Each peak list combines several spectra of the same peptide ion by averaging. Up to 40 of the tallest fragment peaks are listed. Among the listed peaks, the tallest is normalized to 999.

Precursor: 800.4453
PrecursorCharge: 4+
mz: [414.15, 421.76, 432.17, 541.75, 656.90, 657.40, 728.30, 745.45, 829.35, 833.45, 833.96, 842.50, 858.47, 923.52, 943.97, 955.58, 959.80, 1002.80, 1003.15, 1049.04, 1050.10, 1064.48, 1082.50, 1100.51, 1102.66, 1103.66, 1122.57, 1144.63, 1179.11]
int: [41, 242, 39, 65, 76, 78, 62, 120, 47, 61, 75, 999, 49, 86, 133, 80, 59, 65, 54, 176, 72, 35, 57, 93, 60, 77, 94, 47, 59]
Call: SESQPQATLSAPPRPPELPLFLPGMVVLVK 90%
Molecular formula: C147H240N36O41S
Calculated monoisotopic mass: 3197.7522 Da
Matched intensity: 81%
Bond coverage: 9 of 29
Assigned peaks: b4-H2O = 414.15; y8++ = 421.76; b4 = 432.17; y12++ = 656.90; y12++ M+1 = 657.40; b7 = 728.30; y7 = 745.45; b8 = 829.35; y8 = 842.50; b18++ = 943.97; y9 = 955.58; b20++ = 1049.04; y19++ = 1050.10; b11-H2O = 1082.50; b11 = 1100.51; y10 = 1102.66; y10 M+1 = 1103.66; b21++ = 1122.57; b22++ = 1179.11

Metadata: Species sampled: Zea mays. Fragmentation | CID.